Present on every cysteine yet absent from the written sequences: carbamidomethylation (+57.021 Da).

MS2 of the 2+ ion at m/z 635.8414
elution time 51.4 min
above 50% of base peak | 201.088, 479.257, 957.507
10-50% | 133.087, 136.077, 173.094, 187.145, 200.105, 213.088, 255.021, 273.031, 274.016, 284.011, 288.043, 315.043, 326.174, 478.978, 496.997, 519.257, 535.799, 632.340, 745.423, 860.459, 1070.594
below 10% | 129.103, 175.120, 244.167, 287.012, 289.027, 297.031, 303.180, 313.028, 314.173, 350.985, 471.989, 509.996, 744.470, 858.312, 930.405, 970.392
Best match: AQ(+0.98)LPDLLSEQR
Estimated confidence: firm, 99%
PTMs: deamidation on Q2
Formula: C54H91N15O20
Calculated mass: 1269.6565 Da
Taxon: Homo sapiens
Neutral mass: 1269.668 Da
Residues whose order the peaks leave open: A1-Q2, S8-E9
Ions assigned:
  957.507 y8
  201.088 b2
  479.257 y8²⁺
  519.257 y4
  632.340 y5
  745.423 y6
  860.459 y7
  173.094 a2
  213.088 int(PD)
  326.174 int(LPD)
  535.799 y9²⁺
  1070.594 y9
  303.180 y2
  314.173 b3
  175.120 y1

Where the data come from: Species sampled: Homo sapiens. The peptides come from proteins digested with trypsin. Spectra were acquired by HCD fragmentation.